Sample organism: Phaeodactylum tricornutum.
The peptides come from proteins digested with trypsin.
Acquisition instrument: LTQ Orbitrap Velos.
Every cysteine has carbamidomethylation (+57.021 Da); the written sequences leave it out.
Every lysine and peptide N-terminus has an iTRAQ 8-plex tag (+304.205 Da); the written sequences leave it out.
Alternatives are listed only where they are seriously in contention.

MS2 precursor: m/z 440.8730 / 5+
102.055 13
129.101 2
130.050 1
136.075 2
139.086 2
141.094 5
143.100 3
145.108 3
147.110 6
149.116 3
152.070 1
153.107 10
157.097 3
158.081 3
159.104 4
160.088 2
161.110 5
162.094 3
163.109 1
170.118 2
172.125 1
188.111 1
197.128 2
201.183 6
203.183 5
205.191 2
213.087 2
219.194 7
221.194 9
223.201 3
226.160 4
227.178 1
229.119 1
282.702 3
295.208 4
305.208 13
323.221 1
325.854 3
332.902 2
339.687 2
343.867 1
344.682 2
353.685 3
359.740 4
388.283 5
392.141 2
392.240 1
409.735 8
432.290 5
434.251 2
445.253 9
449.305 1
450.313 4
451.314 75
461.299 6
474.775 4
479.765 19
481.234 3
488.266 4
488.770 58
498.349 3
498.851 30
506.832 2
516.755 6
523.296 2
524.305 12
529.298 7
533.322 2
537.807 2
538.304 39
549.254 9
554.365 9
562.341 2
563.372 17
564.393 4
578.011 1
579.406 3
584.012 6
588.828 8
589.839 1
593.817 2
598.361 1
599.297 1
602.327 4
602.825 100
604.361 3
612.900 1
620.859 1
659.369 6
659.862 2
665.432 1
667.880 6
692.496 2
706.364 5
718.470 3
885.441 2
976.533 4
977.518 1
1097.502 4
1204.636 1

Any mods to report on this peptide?
Nope.

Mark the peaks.
602.825 (b8 2+) | 451.314 (y1) | 488.770 (b6 2+) | 538.304 (b7 2+) | 498.851 (y3 2+) | 479.765 (b6-H2O 2+) | 563.372 (y4 2+) | 305.208 (whole tag) | 102.055 (Imm-E) | 554.365 (y4-H2O 2+) | 445.253 (b5 2+) | 409.735 (b4 2+) | 529.298 (b7-H2O 2+) | 584.012 (b10 3+) | 659.369 (b9 2+) | 295.208 (y2 3+) | 226.160 (y1 2+) | 976.533 (b6) | 593.817 (b8-H2O 2+) | 332.902 (y3 3+) | 434.251 (b1) | 1204.636 (b8) | 612.900 (y5 2+)

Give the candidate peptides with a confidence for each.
{"ERLDASVELKK": "almost certain, 99%"}

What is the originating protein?
ATP synthase epsilon chain, chloroplastic (atpE, A0T0D1), residues 111 to 121.

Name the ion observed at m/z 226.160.
The ion y1 2+ accounts for m/z 226.160: the last residue (K), charge 2+.